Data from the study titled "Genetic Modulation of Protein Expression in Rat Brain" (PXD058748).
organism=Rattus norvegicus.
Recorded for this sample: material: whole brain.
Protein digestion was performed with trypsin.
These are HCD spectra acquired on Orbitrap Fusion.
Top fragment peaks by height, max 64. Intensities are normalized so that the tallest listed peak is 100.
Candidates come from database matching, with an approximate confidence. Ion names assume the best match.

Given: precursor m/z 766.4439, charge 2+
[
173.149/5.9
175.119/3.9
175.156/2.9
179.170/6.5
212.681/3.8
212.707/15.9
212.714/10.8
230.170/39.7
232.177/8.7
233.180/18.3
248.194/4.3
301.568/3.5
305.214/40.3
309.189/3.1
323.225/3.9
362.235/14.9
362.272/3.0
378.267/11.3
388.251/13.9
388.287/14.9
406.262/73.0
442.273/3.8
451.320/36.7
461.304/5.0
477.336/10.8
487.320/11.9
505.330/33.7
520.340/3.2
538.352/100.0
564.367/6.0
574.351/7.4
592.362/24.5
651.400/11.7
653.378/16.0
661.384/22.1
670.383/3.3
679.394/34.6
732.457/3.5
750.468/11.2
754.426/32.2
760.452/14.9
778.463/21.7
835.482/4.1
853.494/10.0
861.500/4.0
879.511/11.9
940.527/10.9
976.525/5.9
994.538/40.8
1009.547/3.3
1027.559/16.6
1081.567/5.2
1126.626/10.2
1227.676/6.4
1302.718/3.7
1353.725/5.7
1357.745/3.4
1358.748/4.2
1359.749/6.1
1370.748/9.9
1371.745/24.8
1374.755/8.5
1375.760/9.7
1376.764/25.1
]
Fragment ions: 305.21 (whole tag) | 378.27 (a1) | 406.26 (b1) | 451.32 (y1) | 477.34 (a2) | 487.32 (b2-H2O) | 505.33 (b2) | 520.34 (y2-H2O) | 538.35 (y2) | 564.37 (a3) | 574.35 (b3-H2O) | 592.36 (b3) | 651.40 (a4) | 653.38 (y3) | 661.38 (b4-H2O) | 679.39 (b4) | 750.47 (a5) | 754.43 (y4) | 760.45 (b5-H2O) | 778.46 (b5) | 835.48 (y5-H2O) | 853.49 (y5) | 861.50 (b6-H2O) | 879.51 (b6) | 940.53 (y6) | 976.53 (b7-H2O) | 994.54 (b7) | 1009.55 (y7-H2O) | 1027.56 (y7) | 1081.57 (b8) | 1126.63 (y8)
Peptide: [TMTpro]-TVSSVTDSK[TMTpro]
Certainty: confident
Mods: a TMTpro tag on the N-terminus and a TMTpro tag on K9; Chemical formula: C53[13C]14H116N12[15N]4O23; Monoisotopic mass: 1530.8750 Da; Precursor mass error: -1.2 ppm; Explained intensity: 68%; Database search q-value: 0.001; From protein: Melanoma-associated antigen D1 (Maged2, A0A0G2K8U1); Order not shown by the fragments: none